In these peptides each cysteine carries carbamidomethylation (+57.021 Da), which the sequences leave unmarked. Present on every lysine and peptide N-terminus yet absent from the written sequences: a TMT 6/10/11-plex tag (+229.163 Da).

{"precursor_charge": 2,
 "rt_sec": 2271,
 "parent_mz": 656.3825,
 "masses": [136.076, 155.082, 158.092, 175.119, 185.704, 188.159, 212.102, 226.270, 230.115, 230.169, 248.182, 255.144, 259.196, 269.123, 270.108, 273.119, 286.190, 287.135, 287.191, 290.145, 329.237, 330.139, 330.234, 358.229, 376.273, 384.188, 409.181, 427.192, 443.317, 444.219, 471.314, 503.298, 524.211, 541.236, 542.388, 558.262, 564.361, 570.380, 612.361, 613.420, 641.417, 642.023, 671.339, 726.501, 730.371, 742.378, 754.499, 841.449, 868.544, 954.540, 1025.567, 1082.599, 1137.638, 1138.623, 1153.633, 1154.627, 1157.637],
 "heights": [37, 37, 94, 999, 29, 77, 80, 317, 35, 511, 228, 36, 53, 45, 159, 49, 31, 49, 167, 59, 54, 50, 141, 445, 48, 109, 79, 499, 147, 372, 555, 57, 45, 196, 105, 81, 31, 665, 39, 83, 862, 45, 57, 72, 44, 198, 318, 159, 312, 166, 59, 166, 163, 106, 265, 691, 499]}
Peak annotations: 175.119 y1 +R, 290.145 y2 +D, 444.219 y4 +PG, 558.262 y5 +N, 671.339 y6 +I, 742.378 y7 +A, 841.449 y8 +V, 954.540 y9 +L, 1025.567 y10 +A, 287.191 b1 +G, 358.229 b2 +A, 471.314 b3 +L, 570.380 b4 +V, 641.417 b5 +A, 754.499 b6 +I, 868.544 b7 +N, 1137.638 b10 +PGD, 158.092 y1-NH3, 273.119 y2-NH3, 330.139 y3-NH3, 427.192 y4-NH3, 541.236 y5-NH3, 259.196 a1, 330.234 a2, 443.317 a3, 542.388 a4, 613.420 a5, 726.501 a6, 155.082 internal PG, 212.102 internal NP, 269.123 internal NPG, 270.108 internal PGD, 230.169 whole tag
Top hit: GALVAINPGDR
Probability correct: 99%
Not ruled out: none in contention
Elemental formula: C54[13C]4H99N16[15N]O17
Calculated mass: 1310.7509 Da
Error: -0.4 ppm
Explained intensity: 72%
Backbone bonds with an ion: 9 of 10
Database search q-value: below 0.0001
Residues whose order the peaks leave open: P8-G9

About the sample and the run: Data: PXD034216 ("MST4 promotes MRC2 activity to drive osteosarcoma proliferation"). Sample species: Homo sapiens. The sample: strain: SaOS-2; material: osteosarcoma cells; tmt mix: MST4 overexpression and empty vector control, three replicates each. The sample was digested using trypsin. The spectra come from Orbitrap Fusion, and fragmentation was by HCD.